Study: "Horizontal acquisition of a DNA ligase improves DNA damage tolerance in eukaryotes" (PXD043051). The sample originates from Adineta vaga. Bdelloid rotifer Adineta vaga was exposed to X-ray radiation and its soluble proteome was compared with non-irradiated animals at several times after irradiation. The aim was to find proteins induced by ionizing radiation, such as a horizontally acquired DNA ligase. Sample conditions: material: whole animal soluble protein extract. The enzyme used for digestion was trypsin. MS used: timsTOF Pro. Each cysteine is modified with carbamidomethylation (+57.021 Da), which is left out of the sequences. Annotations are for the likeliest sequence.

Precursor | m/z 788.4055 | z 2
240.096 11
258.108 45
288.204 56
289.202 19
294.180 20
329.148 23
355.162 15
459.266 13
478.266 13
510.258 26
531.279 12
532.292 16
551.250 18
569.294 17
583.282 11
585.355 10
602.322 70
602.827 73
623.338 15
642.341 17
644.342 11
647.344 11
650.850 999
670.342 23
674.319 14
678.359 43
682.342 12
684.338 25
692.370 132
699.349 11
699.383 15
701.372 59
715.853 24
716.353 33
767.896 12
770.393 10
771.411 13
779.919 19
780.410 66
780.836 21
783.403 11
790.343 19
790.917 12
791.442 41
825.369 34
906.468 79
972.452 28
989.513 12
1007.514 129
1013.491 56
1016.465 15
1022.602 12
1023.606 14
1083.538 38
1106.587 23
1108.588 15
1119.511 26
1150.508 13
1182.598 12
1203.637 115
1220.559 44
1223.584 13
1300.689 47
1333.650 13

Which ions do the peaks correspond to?
288.204: y2 +LR, 678.359: y5 +FQD, 791.442: y6 +L, 906.468: y7 +D, 1007.514: y8 +T, 1106.587: y9 +V, 1203.637: y10 +P, 602.322: y10^2, 1300.689: y11 +P, 650.850: y11^2, 701.372: y12^2 +T, 569.294: b6, 670.342: b7 +T, 989.513: y8-H2O, 642.341: y11-NH3^2, 692.370: y12-H2O^2, 258.108: b3-H2O, 355.162: b4-H2O, 294.180: PPV internal, 510.258: PPVTD internal, 623.338: PPVTDL internal, 602.827: y10^2 isotope

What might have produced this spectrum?
SSTPPVTDLFQDLR (prob. 99%)
Further peaks fit a co-eluting peptide: FPITFFQTEYER (2+, m/z 789.39): 825.369: y6, 1119.511: y8, 1220.559: y9, 1333.650: y10